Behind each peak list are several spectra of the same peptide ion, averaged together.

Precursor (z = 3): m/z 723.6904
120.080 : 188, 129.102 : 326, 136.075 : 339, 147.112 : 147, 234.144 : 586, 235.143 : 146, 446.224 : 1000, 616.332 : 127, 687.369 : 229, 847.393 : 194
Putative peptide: VYKDLLENSM[+15.9949]LC[+57.0215]AGIPDSK
Match confidence: probable
Monoisotopic mass: 2168.0493 Da
Matched intensity: 94%
Bond coverage: 6 of 18
Protein's organism: Homo sapiens
Residues whose order the peaks leave open: V1-L11, G14-I15, P16-D17
Annotation: 129.102 y1-H2O; 136.075 imm(Y); 147.112 y1; 234.144 y2; 235.143 a2; 446.224 y4; 616.332 y6; 687.369 y7; 847.393 y8

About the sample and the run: Sample from Homo sapiens. Fragmentation by HCD.